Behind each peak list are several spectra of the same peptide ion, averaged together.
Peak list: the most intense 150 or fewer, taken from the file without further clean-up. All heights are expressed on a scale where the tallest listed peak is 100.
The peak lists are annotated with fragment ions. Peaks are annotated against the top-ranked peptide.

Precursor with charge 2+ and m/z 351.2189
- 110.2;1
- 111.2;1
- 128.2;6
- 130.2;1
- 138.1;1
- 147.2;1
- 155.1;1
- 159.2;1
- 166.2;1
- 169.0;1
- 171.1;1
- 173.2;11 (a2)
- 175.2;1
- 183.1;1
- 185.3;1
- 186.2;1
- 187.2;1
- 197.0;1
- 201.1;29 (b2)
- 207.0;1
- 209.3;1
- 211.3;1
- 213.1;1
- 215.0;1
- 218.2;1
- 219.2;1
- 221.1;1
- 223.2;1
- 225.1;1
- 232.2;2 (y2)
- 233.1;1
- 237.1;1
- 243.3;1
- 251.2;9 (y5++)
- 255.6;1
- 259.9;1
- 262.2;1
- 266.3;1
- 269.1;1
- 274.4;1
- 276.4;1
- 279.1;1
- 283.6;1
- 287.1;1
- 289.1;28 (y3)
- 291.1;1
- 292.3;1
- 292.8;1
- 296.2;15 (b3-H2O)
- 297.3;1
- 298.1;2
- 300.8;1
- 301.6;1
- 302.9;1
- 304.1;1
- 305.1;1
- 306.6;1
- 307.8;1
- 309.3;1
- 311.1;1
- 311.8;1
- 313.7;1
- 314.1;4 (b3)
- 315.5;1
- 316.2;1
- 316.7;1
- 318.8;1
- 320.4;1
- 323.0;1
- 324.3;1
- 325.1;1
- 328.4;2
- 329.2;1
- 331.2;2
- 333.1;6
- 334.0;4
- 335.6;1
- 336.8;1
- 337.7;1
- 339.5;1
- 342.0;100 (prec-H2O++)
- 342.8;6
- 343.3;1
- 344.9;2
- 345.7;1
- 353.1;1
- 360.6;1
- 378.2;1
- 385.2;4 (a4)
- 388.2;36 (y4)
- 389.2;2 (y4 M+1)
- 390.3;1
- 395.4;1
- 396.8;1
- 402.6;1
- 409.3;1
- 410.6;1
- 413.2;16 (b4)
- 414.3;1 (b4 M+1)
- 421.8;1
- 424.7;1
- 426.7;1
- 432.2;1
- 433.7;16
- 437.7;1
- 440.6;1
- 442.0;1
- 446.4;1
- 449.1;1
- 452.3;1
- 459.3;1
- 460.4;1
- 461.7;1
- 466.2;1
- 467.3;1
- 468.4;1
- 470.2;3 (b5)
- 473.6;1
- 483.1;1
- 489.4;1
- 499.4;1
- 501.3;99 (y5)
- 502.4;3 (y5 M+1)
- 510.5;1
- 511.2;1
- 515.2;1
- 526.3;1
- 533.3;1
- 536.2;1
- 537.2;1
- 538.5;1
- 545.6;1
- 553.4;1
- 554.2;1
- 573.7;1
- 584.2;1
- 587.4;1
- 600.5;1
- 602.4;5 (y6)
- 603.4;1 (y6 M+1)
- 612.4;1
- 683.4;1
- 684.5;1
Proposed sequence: VTIVGGR
Est. probability: 99%
Molecular formula: C30H56N10O9 | Monoisotopic mass: 700.4232 Da | Share of listed intensity explained: 77% | Source protein: Acetyl-CoA carboxylase (cut6, P78820) | Location: 1289-1295 | Order not fixed by the main ion series: G6-R7

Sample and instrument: Species of origin: Schizosaccharomyces pombe. Ions fragmented via CID. Fragment tolerance: 0.5 m/z.